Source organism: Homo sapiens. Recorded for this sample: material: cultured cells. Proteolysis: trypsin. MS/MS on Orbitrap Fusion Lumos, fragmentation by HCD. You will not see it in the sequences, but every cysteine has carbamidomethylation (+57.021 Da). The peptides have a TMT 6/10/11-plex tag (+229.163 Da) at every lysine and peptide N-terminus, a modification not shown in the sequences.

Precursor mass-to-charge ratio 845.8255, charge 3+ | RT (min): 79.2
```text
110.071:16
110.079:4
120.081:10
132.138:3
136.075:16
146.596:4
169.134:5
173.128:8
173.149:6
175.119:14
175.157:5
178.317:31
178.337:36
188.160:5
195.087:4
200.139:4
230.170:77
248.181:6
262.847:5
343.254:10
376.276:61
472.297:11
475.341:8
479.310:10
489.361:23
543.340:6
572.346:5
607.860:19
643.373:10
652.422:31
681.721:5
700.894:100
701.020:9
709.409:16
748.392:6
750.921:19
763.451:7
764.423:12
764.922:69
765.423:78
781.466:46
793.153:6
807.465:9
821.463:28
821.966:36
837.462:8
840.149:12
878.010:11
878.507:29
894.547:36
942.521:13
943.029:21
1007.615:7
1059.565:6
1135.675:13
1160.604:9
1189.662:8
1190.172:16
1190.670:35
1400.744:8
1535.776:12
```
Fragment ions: 376.28 is y1 +K | 489.36 is y2 +L | 652.42 is y3 +Y | 781.47 is y4 +E | 894.55 is y5 +I | 343.25 is b1 +L | 472.30 is b2 +E | 479.31 is b4++ +QK | 543.34 is b6++ +GA | 607.86 is b7++ +E | 643.37 is b8++ +A | 700.89 is b9++ +D | 764.92 is b10++ +Q | 821.46 is b11++ +I | 878.01 is b12++ +I | 942.52 is b13++ +E | 763.45 is y4-H2O | 840.15 is precursor-NH3+++ | 136.08 is imm. Y | 230.17 is intact tag | 765.42 is b10++ 13C | 821.97 is b11++ 13C | 943.03 is b13++ 13C
Candidates, best first:
#1 LEQKGAEADQIIEYLK (confidence 0.99)
Modifications: only the fixed ones | Theoretical neutral mass: 2534.4564 Da | Intensity explained: 64% | Bonds covered: 13 of 15 | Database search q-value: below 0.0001 | Residues the ladder does not order: Q3-K4, G5-A6